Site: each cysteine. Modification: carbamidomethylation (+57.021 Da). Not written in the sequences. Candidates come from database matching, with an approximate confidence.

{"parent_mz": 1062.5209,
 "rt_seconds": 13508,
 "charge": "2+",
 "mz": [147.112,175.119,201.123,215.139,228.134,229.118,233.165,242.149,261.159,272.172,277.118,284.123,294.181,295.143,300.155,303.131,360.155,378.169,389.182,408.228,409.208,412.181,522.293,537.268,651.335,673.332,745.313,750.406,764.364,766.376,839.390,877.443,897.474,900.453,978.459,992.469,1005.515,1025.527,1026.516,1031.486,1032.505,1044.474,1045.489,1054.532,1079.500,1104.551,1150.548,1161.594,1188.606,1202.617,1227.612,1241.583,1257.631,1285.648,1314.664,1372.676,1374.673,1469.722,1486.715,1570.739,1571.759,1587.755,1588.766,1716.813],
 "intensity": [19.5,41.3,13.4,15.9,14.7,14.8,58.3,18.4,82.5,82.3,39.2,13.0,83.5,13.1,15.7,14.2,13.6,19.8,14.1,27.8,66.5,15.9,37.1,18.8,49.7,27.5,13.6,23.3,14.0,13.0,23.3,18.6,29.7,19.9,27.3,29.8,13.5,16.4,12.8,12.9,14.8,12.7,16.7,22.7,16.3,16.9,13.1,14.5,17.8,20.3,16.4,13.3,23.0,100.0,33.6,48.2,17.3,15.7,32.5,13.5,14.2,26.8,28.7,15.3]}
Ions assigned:
m/z 1285.648: y10
m/z 294.181: y2
m/z 261.159: b2
m/z 409.208: y3
m/z 233.165: a2
m/z 651.335: y5
m/z 1372.676: y11
m/z 277.118: int. FE
m/z 522.293: y4
m/z 1486.715: y12
m/z 897.474: y7
m/z 1588.766: y13 isotope
m/z 408.228: b3
m/z 1587.755: y13
m/z 750.406: y6
m/z 839.390: b7
m/z 378.169: int. FET
m/z 147.112: y1
m/z 537.268: b4
m/z 1188.606: y9
m/z 1025.527: y8
m/z 1716.813: y14
m/z 229.118: int. VE
m/z 303.131: int. TNS
m/z 389.182: int. PYQ
m/z 764.364: int. PYQFVE
m/z 360.155: int. FET-H2O
m/z 1570.739: y13-NH3
m/z 201.123: int. VE-CO
m/z 295.143: int. FF
Peptide call: LFFETNSPYQFVELN(+0.98)FK (near certain)
Calculated monoisotopic mass: 2123.0252 Da | Matched intensity: 59% | Bonds covered: 15 of 16 | Residues the ladder does not order: L1-F2

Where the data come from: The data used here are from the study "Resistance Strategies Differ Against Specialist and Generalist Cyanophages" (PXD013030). The study examines how naturally resistant marine Synechococcus cyanobacteria resist infection by specialist and generalist cyanophages, and whether resistance acts outside the cell (blocking entry) or inside it (arrest during infection). Proteomics was run on cyanobacterial cultures infected with cyanophages, plus an uninfected culture. Conditions of this sample: organism: Synechococcus; treatment: cyanophage infection. The enzyme used for digestion was trypsin. The instrument was Q Exactive, and the fragmentation method was HCD.